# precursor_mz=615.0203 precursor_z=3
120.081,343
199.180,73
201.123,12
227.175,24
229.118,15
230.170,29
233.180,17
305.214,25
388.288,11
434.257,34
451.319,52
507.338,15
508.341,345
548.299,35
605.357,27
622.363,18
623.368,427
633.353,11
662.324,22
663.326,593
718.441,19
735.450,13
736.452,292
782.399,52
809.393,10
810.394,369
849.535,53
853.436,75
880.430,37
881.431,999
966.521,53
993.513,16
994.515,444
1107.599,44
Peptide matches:
1. (+304.21)-ENDFALIIDGK(+304.21): 0.99
Mods: a TMTpro tag on the N-terminus and a TMTpro tag on K11 | Formula: C71[13C]14H137N15[15N]4O25 | Mass error: +0.4 ppm | Explained intensity: 96% | Protein's organism: Rattus norvegicus | Observed mass: 1842.039 Da
Peak annotations:
120.081,343 = imm. F
199.180,73 = int(LI-CO)
201.123,12 = int(ID-CO)
227.175,24 = int(LI)
229.118,15 = int(ID)
230.170,29 = unknown
233.180,17 = unknown
305.214,25 = tag ion
388.288,11 = unknown
434.257,34 = b1
451.319,52 = y1
507.338,15 = unknown
508.341,345 = y2
548.299,35 = b2
605.357,27 = y3-H2O
622.363,18 = unknown
623.368,427 = y3
633.353,11 = unknown
662.324,22 = unknown
663.326,593 = b3
718.441,19 = y4-H2O
735.450,13 = unknown
736.452,292 = y4
782.399,52 = a4
809.393,10 = unknown
810.394,369 = b4
849.535,53 = y5
853.436,75 = a5
880.430,37 = unknown
881.431,999 = b5
966.521,53 = a6
993.513,16 = unknown
994.515,444 = b6
1107.599,44 = b7

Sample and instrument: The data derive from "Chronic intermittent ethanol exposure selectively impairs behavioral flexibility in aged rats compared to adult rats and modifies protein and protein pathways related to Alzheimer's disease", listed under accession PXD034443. The sample was taken from Rattus norvegicus. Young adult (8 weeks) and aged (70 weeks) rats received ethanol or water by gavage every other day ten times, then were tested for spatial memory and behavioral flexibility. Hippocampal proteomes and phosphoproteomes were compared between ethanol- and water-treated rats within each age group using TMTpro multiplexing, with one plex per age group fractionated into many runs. Sample conditions: material: hippocampus; time: aged (70 weeks old at start); tmt mix: ethanol gavage and water gavage rats; fraction: 23. The digestion used trypsin. Mass spectrometer: Q Exactive HF.